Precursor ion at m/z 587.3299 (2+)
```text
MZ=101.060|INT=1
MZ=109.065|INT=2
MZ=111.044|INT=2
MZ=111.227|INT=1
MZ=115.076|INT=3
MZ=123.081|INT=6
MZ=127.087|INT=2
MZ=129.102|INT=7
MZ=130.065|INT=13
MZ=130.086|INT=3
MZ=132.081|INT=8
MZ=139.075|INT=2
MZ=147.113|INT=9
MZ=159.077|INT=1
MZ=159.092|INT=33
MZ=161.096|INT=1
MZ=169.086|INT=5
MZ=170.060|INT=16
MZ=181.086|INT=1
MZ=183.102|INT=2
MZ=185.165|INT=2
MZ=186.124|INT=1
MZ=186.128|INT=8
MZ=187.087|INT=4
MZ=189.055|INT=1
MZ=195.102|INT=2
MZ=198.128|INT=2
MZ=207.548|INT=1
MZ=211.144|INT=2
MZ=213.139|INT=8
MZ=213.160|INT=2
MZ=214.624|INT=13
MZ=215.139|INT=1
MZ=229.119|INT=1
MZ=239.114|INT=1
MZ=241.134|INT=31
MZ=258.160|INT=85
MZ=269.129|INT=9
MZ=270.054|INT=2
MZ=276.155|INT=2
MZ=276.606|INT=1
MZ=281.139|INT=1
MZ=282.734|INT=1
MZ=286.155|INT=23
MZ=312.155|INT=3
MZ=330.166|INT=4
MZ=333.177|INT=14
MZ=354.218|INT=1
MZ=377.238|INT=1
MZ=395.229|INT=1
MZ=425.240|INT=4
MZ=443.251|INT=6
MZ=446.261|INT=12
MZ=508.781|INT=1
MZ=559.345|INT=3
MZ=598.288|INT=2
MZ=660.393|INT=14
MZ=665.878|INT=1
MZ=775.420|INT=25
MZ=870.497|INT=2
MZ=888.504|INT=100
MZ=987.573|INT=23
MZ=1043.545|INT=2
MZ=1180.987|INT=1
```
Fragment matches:
159.092 → imm W
185.165 → internal VI-CO
186.124 → internal GK
213.160 → internal VI
215.139 → internal TI
229.119 → internal ID
258.160 → a2
276.155 → y2
286.155 → b2
312.155 → internal IDT-H2O
330.166 → internal IDT
333.177 → y3
443.251 → internal IDTI
446.261 → y4
559.345 → y5
660.393 → y6
775.420 → y7
870.497 → y8-H2O
888.504 → y8
987.573 → y9
Suggested sequence: WVIDTIIGKE (prob. 99%)
Modifications: none | Calculated mass: 1172.6441 Da | Share of listed intensity explained: 66% | Cleavages seen: 8 of 9 | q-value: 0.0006 | Stretches of unproven order: K9-E10

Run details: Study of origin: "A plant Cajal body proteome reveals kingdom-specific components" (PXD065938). Sample organism: Nicotiana benthamiana. Experimental condition: material: leaf; extract: streptavidin-enriched biotinylated proteins; treatment: biotin labelling; method: Q Exactive HF, top7; pooled peak list. Digestion of the proteins employed trypsin. Fragments with a clear isotope pattern were recalculated as singly charged ions.